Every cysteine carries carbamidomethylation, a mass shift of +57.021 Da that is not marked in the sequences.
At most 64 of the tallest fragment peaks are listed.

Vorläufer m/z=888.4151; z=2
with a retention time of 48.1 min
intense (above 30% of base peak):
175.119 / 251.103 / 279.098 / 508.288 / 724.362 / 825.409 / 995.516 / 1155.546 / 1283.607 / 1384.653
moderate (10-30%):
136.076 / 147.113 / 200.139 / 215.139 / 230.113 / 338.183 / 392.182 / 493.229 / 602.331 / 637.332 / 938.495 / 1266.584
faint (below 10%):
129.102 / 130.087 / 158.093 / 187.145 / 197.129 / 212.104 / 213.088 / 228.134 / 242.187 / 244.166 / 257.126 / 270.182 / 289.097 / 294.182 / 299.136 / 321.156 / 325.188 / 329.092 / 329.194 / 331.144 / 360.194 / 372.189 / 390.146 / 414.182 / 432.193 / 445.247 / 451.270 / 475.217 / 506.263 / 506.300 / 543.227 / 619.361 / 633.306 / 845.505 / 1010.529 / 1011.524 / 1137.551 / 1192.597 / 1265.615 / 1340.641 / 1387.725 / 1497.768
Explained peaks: 136.076: imm(Y) | 158.093: y1-17 | 175.119: y1 | 187.145: IT-28 internal | 197.129: IT-18 internal | 212.104: TQ-18 internal | 215.139: IT internal | 230.113: TQ internal | 251.103: a2 | 279.098: b2 | 289.097: QC internal | 321.156: y2-17 | 331.144: CGL internal | 338.183: y2 | 390.146: TQC internal | 392.182: b3 | 432.193: CGLT internal | 451.270: y3 | 475.217: b4-18 | 493.229: b4 | 506.263: YITQ internal | 508.288: y4 | 633.306: y11-18^2 | 637.332: y5 | 724.362: y6 | 825.409: y7 | 938.495: y8 | 995.516: y9 | 1155.546: y10 | 1266.584: y11-17 | 1283.607: y11 | 1384.653: y12
Interpretation: DYITQCGLTSEGIYR
Match probability: 99%
Also possible: none in contention
Mods: only the fixed ones; Precursor error: -2.2 ppm; Species: Homo sapiens; Order taken from the database: D1-Y2

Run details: This one is from Homo sapiens. Experimental condition: clinical group: histologically normal; time: adult; material: monocytes; extract: basic reversed-phase peptide fractionation; method: basic reversed-phase fractionation, LTQ Orbitrap Elite; fraction: 06. Fragmentation was done with HCD.